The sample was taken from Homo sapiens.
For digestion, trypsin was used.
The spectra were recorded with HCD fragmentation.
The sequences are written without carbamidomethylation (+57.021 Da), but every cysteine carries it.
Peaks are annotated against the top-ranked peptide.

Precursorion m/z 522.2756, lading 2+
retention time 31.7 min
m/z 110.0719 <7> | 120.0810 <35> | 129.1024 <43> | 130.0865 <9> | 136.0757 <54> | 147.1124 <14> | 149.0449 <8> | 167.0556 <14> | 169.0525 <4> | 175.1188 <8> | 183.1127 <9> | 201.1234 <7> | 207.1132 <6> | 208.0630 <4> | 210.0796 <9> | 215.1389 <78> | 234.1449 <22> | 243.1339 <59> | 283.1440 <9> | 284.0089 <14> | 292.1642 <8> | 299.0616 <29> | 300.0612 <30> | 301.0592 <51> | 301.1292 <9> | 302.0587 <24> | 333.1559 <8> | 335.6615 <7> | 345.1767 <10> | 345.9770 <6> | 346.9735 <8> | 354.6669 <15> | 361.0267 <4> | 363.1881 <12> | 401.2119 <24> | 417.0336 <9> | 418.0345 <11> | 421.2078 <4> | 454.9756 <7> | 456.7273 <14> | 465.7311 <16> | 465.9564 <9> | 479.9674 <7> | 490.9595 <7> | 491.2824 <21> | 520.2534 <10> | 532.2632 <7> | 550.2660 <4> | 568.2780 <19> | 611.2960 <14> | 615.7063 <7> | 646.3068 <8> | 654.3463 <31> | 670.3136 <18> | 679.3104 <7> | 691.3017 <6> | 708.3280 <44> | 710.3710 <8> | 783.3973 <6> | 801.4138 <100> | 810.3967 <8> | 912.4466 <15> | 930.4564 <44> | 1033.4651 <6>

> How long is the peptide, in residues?
Peptide length = 8 residues.

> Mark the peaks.
| m/z | ion |
|---|---|
| 120.08 | Imm-F |
| 129.10 | y1-H2O |
| 130.09 | y1-NH3 |
| 136.08 | Imm-Y |
| 147.11 | y1 |
| 215.14 | a2 |
| 234.14 | y2 |
| 243.13 | b2 |
| 292.16 | int. YK |
| 345.18 | y3-H2O |
| 363.19 | y3 |
| 401.21 | y6++ |
| 421.21 | int. YKE |
| 456.73 | y7-H2O++ |
| 465.73 | y7++ |
| 491.28 | y4 |
| 568.28 | int. EFYK |
| 654.35 | y5 |
| 783.40 | y6-H2O |
| 801.41 | y6 |
| 810.40 | b6 |
| 912.45 | y7-H2O |
| 930.46 | y7 |

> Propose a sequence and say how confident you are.
1) IEFYKESK (almost certain, 99%)

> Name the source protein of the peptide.
Rho GTPase-activating protein 15 (ARHGAP15, Q53QZ3), residues 114 to 121.